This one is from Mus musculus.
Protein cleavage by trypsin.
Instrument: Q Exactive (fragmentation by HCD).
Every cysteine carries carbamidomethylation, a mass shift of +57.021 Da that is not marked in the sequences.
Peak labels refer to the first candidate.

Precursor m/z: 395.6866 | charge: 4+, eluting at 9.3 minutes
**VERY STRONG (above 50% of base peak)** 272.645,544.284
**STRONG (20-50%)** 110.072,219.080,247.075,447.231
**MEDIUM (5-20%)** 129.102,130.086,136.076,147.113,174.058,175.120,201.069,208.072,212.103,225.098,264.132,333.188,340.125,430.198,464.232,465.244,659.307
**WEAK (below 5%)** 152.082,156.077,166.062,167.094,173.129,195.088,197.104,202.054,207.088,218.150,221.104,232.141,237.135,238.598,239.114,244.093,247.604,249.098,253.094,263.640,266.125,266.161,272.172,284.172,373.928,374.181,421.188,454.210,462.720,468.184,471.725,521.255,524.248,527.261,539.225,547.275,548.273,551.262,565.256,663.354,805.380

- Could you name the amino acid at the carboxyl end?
  K (lysine).

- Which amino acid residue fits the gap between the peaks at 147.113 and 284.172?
  Taking the difference yields 137.059, in agreement with histidine (H), residue mass 137.059.

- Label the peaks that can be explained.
  147.113 [y1], 284.172 [y2], 805.380 [y6], 471.725 [y7++], 521.255 [y8++], 373.928 [y12++++], 225.098 [b2], 340.125 [b3], 468.184 [b4], 539.225 [b5], 129.102 [y1-H2O], 130.086 [y1-NH3], 266.161 [y2-H2O], 524.248 [y4-NH3], 462.720 [y7-H2O++], 207.088 [b2-H2O], 197.104 [a2], 110.072 [immonium H], 136.076 [immonium Y], 374.181 [y12++++ M+1]

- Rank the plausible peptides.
  SHDQAVHTYQEHK 99%